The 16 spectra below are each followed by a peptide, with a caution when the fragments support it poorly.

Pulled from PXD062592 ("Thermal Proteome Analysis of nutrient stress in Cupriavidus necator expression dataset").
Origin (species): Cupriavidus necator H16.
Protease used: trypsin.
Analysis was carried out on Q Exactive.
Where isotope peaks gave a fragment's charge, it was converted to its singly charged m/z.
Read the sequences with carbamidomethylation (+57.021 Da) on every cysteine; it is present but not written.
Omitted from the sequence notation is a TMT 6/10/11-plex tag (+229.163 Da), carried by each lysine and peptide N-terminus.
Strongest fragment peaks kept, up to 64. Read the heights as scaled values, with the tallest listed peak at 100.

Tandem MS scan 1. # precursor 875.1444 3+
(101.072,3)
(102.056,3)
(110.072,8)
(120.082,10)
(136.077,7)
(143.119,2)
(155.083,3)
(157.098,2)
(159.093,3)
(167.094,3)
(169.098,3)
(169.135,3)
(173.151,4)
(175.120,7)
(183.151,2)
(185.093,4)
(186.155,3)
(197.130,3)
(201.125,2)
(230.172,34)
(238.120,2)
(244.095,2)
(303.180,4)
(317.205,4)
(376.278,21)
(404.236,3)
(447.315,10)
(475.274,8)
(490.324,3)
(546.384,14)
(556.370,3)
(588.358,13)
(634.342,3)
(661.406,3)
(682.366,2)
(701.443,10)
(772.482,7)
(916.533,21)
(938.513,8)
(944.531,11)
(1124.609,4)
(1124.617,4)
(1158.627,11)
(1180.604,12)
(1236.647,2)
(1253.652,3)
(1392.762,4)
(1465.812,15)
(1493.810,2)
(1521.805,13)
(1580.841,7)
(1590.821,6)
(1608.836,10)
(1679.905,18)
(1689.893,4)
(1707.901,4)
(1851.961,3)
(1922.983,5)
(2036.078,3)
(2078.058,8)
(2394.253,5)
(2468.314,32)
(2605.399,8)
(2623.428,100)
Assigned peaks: nothing assigned
Proposed peptides: no confident match

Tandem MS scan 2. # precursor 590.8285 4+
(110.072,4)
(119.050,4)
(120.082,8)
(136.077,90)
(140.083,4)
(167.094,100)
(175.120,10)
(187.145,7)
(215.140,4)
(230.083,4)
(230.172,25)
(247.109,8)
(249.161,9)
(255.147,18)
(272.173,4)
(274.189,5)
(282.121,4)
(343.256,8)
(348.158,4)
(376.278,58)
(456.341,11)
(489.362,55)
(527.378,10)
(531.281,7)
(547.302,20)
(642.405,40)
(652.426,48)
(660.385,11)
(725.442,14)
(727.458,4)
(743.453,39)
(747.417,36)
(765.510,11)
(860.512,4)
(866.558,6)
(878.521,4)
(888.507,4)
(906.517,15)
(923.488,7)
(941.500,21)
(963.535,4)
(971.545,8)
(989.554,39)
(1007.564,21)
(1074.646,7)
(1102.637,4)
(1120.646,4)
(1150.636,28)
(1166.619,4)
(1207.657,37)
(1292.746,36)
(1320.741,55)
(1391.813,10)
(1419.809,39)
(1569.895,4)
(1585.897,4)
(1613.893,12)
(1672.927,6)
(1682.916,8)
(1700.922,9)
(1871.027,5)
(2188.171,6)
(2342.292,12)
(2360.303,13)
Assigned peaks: nothing assigned
Proposed peptides: none found

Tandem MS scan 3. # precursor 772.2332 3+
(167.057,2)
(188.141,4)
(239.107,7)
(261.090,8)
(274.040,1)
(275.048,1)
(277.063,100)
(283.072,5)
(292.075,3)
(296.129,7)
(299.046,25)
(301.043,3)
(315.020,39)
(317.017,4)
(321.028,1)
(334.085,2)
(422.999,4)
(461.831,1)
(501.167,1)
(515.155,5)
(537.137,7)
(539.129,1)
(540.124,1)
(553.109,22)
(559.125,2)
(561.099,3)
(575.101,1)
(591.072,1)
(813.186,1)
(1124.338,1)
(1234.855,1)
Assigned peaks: nothing assigned
Proposed peptides: unknown

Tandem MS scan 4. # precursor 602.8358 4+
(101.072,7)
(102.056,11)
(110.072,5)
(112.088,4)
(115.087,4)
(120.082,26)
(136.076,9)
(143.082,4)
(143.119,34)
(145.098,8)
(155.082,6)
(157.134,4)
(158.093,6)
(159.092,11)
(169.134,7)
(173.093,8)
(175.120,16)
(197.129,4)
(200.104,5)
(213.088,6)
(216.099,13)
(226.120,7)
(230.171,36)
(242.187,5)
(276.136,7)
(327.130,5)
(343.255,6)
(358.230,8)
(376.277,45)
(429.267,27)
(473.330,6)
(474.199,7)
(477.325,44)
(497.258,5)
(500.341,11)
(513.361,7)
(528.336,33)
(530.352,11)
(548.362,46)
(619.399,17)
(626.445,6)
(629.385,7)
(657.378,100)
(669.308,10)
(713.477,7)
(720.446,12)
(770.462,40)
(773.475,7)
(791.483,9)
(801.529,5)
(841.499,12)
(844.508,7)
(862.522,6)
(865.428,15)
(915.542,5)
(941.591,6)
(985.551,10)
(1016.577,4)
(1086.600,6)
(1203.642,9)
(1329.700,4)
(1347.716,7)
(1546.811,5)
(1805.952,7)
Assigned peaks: nothing assigned
Proposed peptides: not identified

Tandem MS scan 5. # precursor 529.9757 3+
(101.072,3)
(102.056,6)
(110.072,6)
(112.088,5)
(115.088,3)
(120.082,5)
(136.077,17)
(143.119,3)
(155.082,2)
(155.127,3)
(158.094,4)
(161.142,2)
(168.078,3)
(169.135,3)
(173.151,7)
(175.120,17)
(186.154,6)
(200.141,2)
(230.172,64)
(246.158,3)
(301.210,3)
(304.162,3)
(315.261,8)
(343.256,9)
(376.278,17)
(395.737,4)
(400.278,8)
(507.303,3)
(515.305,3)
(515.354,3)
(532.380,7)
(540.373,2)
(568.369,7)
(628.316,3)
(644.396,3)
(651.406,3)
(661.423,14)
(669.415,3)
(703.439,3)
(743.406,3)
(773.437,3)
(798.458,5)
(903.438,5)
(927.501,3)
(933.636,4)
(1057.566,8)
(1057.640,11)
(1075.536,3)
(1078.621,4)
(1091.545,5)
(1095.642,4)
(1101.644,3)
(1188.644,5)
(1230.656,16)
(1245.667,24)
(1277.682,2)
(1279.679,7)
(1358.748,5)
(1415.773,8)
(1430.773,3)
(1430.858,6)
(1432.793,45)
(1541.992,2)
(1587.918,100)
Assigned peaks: 376.278: y1+ +K | 532.380: y2+ +R | 661.423: y3+ +E | 395.737: y4++ +E | 1188.644: y8+ | 1245.667: y9+ +G | 343.256: b1+ +I | 400.278: b2+ +G | 568.369: b4+ +PA | 669.415: b5+ +T | 798.458: b6+ +E | 927.501: b7+ +E | 515.354: y2-NH3+ | 644.396: y3-NH3+ | 773.437: y4-NH3+ | 651.406: b5-H2O+ | 315.261: a1+ | 540.373: a4+ | 1587.918: precursor+ | 102.056: imm(E) | 112.088: imm(R-NH3) | 230.172: whole tag
Proposed peptides: {"IGPATEEERK": "secure, 99%"}
Precursor mass error: +1.2 ppm | Share of listed intensity explained: 55% | Protein's organism: Cupriavidus necator | Residues whose order the peaks leave open: P3-A4

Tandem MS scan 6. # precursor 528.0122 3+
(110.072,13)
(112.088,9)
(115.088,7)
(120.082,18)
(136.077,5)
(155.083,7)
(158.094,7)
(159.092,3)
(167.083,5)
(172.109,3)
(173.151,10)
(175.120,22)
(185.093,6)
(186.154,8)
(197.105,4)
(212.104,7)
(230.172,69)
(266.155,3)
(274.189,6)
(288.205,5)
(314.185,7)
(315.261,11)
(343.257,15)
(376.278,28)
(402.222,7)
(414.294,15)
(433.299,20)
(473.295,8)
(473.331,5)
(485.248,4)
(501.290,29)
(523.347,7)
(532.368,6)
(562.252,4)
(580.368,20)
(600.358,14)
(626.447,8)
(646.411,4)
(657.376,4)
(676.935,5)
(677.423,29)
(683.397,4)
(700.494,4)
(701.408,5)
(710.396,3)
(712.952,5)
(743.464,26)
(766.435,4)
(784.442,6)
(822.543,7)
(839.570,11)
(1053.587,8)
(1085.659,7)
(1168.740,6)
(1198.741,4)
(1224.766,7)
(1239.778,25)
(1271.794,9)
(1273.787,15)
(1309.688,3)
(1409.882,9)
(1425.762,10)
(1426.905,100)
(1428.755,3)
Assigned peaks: 376.278: y1+ +K | 433.299: y2+ +G | 532.368: y3+ +V | 646.411: y4+ +N | 743.464: y5+ +P | 1168.740: y9+ | 1239.778: y10+ +A | 343.257: b1+ +I | 414.294: b2+ +A | 626.447: b4+ +IV | 839.570: b6+ +GR | 822.543: b6-NH3+ | 315.261: a1+ | 112.088: imm(R-NH3) | 230.172: whole tag
Proposed peptides: {"IAIVGRPNVGK": "uncertain, 50%", "IALVGRPNVGK": "uncertain, 50%"}

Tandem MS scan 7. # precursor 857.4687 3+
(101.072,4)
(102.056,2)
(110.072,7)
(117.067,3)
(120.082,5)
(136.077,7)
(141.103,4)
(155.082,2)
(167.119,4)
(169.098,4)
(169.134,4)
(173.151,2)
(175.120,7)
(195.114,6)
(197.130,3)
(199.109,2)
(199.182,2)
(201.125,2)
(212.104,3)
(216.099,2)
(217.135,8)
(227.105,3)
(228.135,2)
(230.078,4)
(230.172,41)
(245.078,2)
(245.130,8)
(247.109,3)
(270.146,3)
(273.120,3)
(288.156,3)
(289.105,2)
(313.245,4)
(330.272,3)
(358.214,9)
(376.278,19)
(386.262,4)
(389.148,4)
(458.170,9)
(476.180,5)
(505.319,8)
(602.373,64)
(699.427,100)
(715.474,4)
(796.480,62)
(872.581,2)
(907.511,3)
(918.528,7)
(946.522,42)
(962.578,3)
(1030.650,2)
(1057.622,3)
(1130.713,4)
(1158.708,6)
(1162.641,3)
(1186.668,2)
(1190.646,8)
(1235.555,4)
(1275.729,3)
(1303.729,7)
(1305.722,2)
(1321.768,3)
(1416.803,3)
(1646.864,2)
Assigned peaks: nothing assigned
Proposed peptides: no reliable match

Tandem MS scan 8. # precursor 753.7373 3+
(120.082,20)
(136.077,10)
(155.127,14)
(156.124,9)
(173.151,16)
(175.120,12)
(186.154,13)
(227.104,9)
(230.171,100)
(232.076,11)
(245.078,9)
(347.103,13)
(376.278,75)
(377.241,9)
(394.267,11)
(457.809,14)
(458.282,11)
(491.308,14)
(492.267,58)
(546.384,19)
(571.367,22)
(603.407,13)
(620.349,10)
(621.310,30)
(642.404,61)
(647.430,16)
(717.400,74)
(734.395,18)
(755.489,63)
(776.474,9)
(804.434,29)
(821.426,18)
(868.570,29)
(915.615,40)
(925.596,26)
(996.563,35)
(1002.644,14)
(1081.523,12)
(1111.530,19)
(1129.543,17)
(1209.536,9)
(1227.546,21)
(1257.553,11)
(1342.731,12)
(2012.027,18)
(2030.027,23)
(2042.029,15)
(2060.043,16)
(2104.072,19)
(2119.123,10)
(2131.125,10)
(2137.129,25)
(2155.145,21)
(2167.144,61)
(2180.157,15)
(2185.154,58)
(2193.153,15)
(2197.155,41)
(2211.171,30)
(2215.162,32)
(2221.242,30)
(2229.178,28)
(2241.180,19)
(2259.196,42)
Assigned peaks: nothing assigned
Proposed peptides: unknown

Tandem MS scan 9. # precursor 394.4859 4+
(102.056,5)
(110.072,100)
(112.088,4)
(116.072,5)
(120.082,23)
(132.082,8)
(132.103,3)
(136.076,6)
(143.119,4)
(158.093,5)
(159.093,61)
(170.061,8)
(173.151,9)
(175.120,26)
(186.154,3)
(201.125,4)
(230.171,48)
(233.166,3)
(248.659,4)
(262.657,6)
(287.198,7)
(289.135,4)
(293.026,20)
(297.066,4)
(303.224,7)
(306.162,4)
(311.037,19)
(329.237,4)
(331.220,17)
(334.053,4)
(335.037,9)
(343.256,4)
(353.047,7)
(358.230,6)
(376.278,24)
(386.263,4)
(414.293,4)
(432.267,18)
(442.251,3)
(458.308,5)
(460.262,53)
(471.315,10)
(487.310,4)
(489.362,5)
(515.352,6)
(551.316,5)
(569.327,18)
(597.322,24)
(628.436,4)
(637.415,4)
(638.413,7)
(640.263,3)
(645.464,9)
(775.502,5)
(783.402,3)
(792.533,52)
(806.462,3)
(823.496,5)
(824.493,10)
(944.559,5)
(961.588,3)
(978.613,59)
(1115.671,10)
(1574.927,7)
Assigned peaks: 175.120: y1+ +R | 645.464: y3+ +LK | 792.533: y4+ +F | 978.613: y5+ +W | 1115.671: y6+ +H | 331.220: b1+ +T | 460.262: b2+ +E | 597.322: b3+ +H | 783.402: b4+ +W | 158.093: y1-NH3+ | 515.352: y2-NH3+ | 628.436: y3-NH3+ | 775.502: y4-NH3+ | 961.588: y5-NH3+ | 442.251: b2-H2O+ | 303.224: a1+ | 432.267: a2+ | 569.327: a3+ | 1574.927: precursor+ | 102.056: imm(E) | 110.072: imm(H) | 112.088: imm(R-NH3) | 120.082: imm(F) | 159.093: imm(W) | 230.171: whole tag
Proposed peptides: {"TEHWFLKR": "probable, 95%"}
Precursor mass error: +0.6 ppm | Share of listed intensity explained: 69% | Protein's organism: Cupriavidus necator | Residues whose order the peaks leave open: L6-K7

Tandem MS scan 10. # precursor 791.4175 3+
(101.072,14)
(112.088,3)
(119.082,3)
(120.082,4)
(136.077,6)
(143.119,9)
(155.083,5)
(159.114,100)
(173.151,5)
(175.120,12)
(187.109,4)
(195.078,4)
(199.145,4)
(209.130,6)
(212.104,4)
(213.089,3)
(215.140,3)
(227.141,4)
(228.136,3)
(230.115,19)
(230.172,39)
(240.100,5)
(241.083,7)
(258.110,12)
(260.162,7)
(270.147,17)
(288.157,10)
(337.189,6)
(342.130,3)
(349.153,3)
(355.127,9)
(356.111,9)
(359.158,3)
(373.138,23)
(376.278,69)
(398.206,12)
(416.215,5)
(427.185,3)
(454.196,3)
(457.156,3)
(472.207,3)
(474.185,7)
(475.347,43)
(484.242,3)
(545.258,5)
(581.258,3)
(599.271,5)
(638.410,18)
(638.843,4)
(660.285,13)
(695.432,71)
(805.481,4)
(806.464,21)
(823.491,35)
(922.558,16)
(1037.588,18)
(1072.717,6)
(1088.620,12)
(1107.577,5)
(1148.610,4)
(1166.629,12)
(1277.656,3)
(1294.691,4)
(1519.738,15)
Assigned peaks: nothing assigned
Proposed peptides: unidentified

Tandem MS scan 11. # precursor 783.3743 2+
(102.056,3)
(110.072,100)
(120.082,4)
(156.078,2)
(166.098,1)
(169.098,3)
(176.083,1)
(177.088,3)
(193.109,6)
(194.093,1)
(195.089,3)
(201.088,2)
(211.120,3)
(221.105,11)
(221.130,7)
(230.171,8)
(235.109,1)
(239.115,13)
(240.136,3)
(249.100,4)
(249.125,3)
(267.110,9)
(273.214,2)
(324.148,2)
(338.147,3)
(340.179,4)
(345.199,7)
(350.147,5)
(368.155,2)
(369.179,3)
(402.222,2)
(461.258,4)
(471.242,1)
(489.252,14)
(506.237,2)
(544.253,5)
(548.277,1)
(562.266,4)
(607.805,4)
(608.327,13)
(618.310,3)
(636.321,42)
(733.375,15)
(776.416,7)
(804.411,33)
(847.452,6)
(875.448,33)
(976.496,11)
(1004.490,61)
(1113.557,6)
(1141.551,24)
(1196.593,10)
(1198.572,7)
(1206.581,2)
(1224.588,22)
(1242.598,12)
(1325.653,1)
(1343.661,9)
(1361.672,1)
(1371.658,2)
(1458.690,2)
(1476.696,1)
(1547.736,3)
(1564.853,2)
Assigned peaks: 177.088: y2+ +SA | 562.266: y5+ +HTF | 345.199: b1+ +D | 402.222: b2+ +G | 489.252: b3+ +S | 636.321: b4+ +F | 733.375: b5+ +P | 804.411: b6+ +A | 875.448: b7+ +A | 1004.490: b8+ +E | 1141.551: b9+ +H | 1242.598: b10+ +T | 1476.696: b12+ +FS | 544.253: y5-H2O+ | 471.242: b3-H2O+ | 618.310: b4-H2O+ | 1224.588: b10-H2O+ | 1371.658: b11-H2O+ | 1458.690: b12-H2O+ | 461.258: a3+ | 608.327: a4+ | 776.416: a6+ | 847.452: a7+ | 976.496: a8+ | 1113.557: a9+ | 169.098: int(PA) | 201.088: int(AE) | 211.120: int(HT-CO) | 221.105: int(HT-H2O) | 221.130: int(TF-CO) | 235.109: int(SF) | 239.115: int(HT) | 240.136: int(PAA) | 249.100: int(EH-H2O) | 249.125: int(TF) | 267.110: int(EH) | 338.147: int(AEH) | 350.147: int(EHT-H2O) | 368.155: int(EHT) | 369.179: int(PAAE) | 506.237: int(PAAEH) | 102.056: imm(E) | 110.072: imm(H) | 120.082: imm(F) | 230.171: whole tag
Proposed peptides: {"DGSFPAAEHTFSA": "secure, 99%"}
Precursor mass error: -1.3 ppm | Share of listed intensity explained: 89% | Protein's organism: Cupriavidus necator | Residues whose order the peaks leave open: none

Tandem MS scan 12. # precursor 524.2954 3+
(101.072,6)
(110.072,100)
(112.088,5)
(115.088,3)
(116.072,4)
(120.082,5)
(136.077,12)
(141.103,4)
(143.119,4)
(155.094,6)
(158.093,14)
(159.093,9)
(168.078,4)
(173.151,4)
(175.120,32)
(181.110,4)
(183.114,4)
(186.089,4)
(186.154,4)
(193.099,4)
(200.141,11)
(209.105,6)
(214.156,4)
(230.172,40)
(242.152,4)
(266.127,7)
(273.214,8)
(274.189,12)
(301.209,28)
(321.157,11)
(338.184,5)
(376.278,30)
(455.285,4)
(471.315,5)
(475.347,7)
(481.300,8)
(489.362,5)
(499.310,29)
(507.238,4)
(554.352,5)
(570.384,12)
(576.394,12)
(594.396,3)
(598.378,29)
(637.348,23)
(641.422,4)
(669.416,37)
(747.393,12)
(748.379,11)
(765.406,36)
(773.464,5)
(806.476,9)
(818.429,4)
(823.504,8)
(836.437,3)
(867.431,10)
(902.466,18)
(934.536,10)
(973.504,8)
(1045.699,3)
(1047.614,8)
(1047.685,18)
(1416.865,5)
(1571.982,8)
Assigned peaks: 175.120: y1+ +R | 338.184: y2+ +Y | 637.348: y4+ +IW | 765.406: y5+ +Q | 902.466: y6+ +H | 973.504: y7+ +A | 301.209: b1+ +A | 499.310: b3+ +PT | 598.378: b4+ +V | 669.416: b5+ +A | 806.476: b6+ +H | 934.536: b7+ +Q | 1047.614: b8+ +I | 158.093: y1-NH3+ | 321.157: y2-NH3+ | 507.238: y3-NH3+ | 748.379: y5-NH3+ | 481.300: b3-H2O+ | 273.214: a1+ | 471.315: a3+ | 570.384: a4+ | 641.422: a5+ | 181.110: int(AH-CO) | 209.105: int(AH) | 214.156: int(QI-CO) | 242.152: int(QI) | 266.127: int(HQ) | 101.072: imm(Q) | 110.072: imm(H) | 112.088: imm(R-NH3) | 136.077: imm(Y) | 159.093: imm(W) | 230.172: whole tag
Proposed peptides: {"APTVAHQIWYR": "secure, 99%"}
Precursor mass error: +1.6 ppm | Share of listed intensity explained: 72% | Protein's organism: Cupriavidus necator | Residues whose order the peaks leave open: P2-T3

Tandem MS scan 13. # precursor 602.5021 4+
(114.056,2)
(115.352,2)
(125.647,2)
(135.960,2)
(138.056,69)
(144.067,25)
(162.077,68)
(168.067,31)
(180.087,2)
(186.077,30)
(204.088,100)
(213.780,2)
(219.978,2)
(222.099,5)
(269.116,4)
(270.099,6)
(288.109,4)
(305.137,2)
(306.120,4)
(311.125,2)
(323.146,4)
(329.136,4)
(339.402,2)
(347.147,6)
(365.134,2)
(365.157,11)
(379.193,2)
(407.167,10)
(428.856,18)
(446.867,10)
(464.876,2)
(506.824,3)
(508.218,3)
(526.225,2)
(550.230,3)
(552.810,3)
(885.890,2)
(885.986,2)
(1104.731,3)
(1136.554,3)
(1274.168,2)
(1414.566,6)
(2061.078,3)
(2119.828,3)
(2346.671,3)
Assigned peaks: nothing assigned
Proposed peptides: no reliable match

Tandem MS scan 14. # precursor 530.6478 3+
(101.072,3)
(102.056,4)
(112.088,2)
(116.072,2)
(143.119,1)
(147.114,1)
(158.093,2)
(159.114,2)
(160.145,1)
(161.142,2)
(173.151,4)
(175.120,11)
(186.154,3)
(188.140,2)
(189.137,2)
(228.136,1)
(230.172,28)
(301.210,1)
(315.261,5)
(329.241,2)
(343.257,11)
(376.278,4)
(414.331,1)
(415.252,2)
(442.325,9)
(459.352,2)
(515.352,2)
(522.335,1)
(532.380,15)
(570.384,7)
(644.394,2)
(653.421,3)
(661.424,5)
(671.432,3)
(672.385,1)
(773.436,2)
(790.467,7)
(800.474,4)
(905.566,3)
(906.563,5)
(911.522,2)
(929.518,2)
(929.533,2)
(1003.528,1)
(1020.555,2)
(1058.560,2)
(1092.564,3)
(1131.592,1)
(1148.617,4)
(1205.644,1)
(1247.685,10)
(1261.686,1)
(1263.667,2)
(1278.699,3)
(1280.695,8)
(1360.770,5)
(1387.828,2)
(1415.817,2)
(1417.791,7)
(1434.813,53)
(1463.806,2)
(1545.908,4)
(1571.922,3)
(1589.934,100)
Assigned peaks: 175.120: y1+ +R | 532.380: y2+ +K | 661.424: y3+ +E | 790.467: y4+ +E | 1020.555: y6+ +TE | 1148.617: y7+ +Q | 1247.685: y8+ +V | 343.257: b1+ +L | 442.325: b2+ +V | 570.384: b3+ +Q | 671.432: b4+ +T | 800.474: b5+ +E | 929.518: b6+ +E | 1058.560: b7+ +E | 1415.817: b8+ +K | 158.093: y1-NH3+ | 515.352: y2-NH3+ | 644.394: y3-NH3+ | 773.436: y4-NH3+ | 1003.528: y6-NH3+ | 1131.592: y7-NH3+ | 653.421: b4-H2O+ | 315.261: a1+ | 414.331: a2+ | 1387.828: a8+ | 1589.934: precursor+ | 101.072: imm(Q) | 102.056: imm(E) | 112.088: imm(R-NH3) | 230.172: whole tag
Proposed peptides: {"LVQTEEEKR": "secure, 99%"}
Precursor mass error: +1.6 ppm | Share of listed intensity explained: 64% | Protein's organism: Cupriavidus necator | Residues whose order the peaks leave open: none

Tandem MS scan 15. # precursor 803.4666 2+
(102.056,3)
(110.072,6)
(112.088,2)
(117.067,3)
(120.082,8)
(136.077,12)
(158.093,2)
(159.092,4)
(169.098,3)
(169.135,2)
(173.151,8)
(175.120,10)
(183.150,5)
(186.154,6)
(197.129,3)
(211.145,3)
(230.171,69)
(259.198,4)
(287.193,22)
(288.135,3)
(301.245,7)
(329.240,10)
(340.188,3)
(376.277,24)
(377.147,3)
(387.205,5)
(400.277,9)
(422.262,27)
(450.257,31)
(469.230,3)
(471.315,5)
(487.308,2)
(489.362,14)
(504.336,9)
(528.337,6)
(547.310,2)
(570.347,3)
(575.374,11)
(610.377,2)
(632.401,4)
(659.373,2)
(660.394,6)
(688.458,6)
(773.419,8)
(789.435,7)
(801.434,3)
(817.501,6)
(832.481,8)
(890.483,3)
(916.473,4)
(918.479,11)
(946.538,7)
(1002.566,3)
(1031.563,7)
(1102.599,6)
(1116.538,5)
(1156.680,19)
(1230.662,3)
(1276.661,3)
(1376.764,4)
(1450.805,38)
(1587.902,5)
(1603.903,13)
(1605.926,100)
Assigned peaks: 376.277: y1+ +K | 504.336: y2+ +Q | 575.374: y3+ +A | 632.401: y4+ +G | 287.193: b1+ +G | 570.347: b4+ +VSP | 1230.662: b11+ | 487.308: y2-NH3+ | 259.198: a1+ | 136.077: imm(Y) | 230.171: whole tag
Proposed peptides: {"GVSPAYVAGAQK": "favoured, 70%"}

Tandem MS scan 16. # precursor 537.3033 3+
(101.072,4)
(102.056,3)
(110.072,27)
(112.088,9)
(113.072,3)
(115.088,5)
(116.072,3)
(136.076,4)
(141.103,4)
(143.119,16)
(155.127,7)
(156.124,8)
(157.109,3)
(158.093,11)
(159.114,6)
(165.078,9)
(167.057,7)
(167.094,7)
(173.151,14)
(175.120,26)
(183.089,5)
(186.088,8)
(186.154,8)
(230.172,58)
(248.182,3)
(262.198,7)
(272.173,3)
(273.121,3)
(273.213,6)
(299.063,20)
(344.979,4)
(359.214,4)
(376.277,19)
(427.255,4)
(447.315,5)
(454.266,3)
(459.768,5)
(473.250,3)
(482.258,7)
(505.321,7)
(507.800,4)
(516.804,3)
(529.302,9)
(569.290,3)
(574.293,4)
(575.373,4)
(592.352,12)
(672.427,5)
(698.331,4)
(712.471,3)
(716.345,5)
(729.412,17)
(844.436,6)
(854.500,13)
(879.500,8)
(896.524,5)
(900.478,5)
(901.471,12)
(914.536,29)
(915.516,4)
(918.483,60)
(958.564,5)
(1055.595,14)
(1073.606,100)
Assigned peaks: nothing assigned
Proposed peptides: no confident match